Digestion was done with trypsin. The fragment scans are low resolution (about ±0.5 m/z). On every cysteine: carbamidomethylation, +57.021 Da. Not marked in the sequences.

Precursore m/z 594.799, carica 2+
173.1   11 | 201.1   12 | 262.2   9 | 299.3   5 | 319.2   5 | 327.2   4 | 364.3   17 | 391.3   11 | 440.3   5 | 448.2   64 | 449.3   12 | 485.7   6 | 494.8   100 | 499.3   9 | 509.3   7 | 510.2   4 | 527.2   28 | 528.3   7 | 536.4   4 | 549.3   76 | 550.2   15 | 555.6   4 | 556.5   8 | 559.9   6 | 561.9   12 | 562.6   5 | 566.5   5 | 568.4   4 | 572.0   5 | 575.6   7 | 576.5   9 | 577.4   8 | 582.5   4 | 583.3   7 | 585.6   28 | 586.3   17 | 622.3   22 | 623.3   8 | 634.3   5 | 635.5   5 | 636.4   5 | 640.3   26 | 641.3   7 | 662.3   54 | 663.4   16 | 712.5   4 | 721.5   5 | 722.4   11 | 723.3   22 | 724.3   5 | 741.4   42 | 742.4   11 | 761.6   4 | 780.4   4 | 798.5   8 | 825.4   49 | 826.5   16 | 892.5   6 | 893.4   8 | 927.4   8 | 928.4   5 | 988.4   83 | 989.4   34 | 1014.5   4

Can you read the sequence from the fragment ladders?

Neutral mass 1187.583 Da (precursor m/z 594.799, 2+).

The y ladder begins at 19.018 (water plus a proton) and is read from the C-terminus:
y2 262.2: +243.2 = a gap consistent with D + K/Q, or E + N, or G + W, or R + S
y3 391.3: +129.1 = E
y4 448.2: +56.9 = G
y5 549.3: +101.1 = T
y6 662.3: +113.0 = L/I
y7 825.4: +163.1 = Y
y8 988.4: +163.0 = Y
Whole peptide (MH+) minus the last y ion: 200.2 = a gap consistent with A + E, or L/I + S, or T + V

b ladder from the N-terminus, baseline proton = 1.007:
b2 201.1: +200.1 = a gap consistent with A + E, or L/I + S, or T + V
b3 364.3: +163.2 = Y
b4 527.2: +162.9 = Y
b5 640.3: +113.1 = L/I
b6 741.4: +101.1 = T
b7 798.5: +57.1 = G
b8 927.4: +128.9 = E
b9 1014.5: +87.1 = S
Interval from the last b ion to the full peptide (MH+ less H2O): 156.1 = R

What the steps support is (200.1 Da)YYLTGESR; they leave the rest open. Each L may be isoleucine.

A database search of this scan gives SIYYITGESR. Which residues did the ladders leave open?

200.1: SI, 200.116 by calculation
Peptide mass: 1187.582 Da (calculated).

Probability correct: 0.99
What each peak is: 262.2 = y2 | 391.3 = y3 | 448.2 = y4 | 549.3 = y5 | 662.3 = y6 | 825.4 = y7 | 988.4 = y8 | 494.8 = y8 2+ | 201.1 = b2 | 364.3 = b3 | 527.2 = b4 | 640.3 = b5 | 741.4 = b6 | 798.5 = b7 | 927.4 = b8 | 1014.5 = b9 | 509.3 = b4-H2O | 622.3 = b5-H2O | 723.3 = b6-H2O | 780.4 = b7-H2O | 173.1 = a2 | 499.3 = a4 | 449.3 = y4 isotope | 528.3 = b4 isotope | 550.2 = y5 isotope | 623.3 = b5-H2O isotope | 641.3 = b5 isotope | 663.4 = y6 isotope | 724.3 = b6-H2O isotope | 742.4 = b6 isotope | 826.5 = y7 isotope | 928.4 = b8 isotope | 989.4 = y8 isotope